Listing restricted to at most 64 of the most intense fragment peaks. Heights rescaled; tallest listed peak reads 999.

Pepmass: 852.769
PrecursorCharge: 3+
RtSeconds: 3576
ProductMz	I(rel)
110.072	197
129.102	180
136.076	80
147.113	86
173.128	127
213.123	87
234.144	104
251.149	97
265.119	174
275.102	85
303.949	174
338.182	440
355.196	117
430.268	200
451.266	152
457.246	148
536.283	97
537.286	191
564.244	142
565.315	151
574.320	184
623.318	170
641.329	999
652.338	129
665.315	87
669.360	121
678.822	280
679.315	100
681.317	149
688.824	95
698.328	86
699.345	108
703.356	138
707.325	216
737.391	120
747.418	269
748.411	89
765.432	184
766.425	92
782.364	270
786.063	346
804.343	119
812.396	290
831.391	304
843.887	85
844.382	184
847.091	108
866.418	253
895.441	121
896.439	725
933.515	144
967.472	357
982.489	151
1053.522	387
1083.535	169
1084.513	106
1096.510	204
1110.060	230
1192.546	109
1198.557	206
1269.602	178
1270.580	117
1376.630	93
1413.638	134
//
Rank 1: TVHINSIPAPEKADTSLTSSTSSGR
Match confidence: 99%
Not ruled out: none
Modified residues: none
Calculated mass: 2555.2827 Da
Share of listed intensity explained: 46%
Neutral mass: 2555.285 Da
Order not fixed by the main ion series: T1-V2, P8-A9, P10-E11, S19-R25
Identified fragments: {"y7": 681.317, "y8": 782.364, "y9": 895.441, "y10": 982.489, "y11": 1083.535, "y12": 1198.557, "y13": 1269.602, "y14(2+)": 699.345, "y16(2+)": 812.396, "y18(2+)": 896.439, "y21(2+)": 1053.522, "y22(2+)": 1110.060, "y23(3+)": 786.063, "b3": 338.182, "b4": 451.266, "b5": 565.315, "b6": 652.338, "b7": 765.432, "b9": 933.515, "b14(2+)": 737.391, "b7-18": 747.418, "a2": 173.128, "parent-17(3+)": 847.091, "internal-HI": 251.149, "internal-PEK": 355.196, "imm(H)": 110.072}
Probably mixed in: EYGPYETYEGSPVSK [z=2] - y1 147.113, y2 234.144, y4 430.268, y6 574.320, y9 967.472, y10 1096.510

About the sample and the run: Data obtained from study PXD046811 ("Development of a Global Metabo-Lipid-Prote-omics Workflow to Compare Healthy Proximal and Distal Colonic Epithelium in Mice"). Species of origin: Mus musculus. Sample conditions: genotype: wild type; health: healthy. Enzyme used for proteolysis: trypsin. Mass spectrometer Q Exactive HF-X, fragmentation HCD.